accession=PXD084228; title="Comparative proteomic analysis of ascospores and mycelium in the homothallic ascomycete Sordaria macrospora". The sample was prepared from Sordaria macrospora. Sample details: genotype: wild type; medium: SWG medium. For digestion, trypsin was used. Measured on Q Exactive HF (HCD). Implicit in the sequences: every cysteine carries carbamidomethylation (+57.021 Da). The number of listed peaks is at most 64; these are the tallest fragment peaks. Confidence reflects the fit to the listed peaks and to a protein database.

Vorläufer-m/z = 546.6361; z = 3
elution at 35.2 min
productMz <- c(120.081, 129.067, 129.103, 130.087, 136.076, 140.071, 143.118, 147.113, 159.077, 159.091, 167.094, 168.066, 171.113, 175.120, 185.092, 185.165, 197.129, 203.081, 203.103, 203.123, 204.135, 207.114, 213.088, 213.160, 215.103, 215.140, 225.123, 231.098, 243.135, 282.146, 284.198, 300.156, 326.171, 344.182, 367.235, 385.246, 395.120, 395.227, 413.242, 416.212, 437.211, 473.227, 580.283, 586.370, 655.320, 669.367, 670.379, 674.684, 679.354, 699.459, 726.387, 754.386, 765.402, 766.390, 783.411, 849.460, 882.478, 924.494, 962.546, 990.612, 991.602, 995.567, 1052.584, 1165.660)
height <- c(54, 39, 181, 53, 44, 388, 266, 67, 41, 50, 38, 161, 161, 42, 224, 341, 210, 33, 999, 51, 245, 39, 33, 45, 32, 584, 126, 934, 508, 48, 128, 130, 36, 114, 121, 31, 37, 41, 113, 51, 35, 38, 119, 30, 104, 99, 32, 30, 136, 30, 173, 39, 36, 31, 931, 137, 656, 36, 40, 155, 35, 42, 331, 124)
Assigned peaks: 129.103 is y1-H2O; 130.087 is y1-NH3; 143.118 is int. IG-CO; 147.113 is y1; 171.113 is int. IG; 185.165 is int. IV-CO; 203.103 is a2; 204.135 is y2; 213.088 is b2-H2O; 213.160 is int. IV; 215.140 is int. EI-CO; 225.123 is int. EI-H2O; 231.098 is b2; 243.135 is int. EI; 282.146 is int. EIG-H2O; 284.198 is int. IGI; 300.156 is int. EIG; 326.171 is b3-H2O; 344.182 is b3; 413.242 is int. IEIG; 416.212 is y4; 473.227 is b4; 669.367 is y6; 726.387 is y7; 765.402 is y8-H2O; 766.390 is y8-NH3; 783.411 is y8; 882.478 is y9; 995.567 is y10; 1052.584 is y11; 1165.660 is y12
Peptide call: TEIEIGIVGGPRPDGK - firm, 99%
Chemical formula: C71H120N20O24
Precursor error: +4.9 ppm
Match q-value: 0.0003
From protein: Proteasome alpha-type subunits domain-containing protein (SMACR_05500, A0A8S9A1W0)
Position in protein: 213-228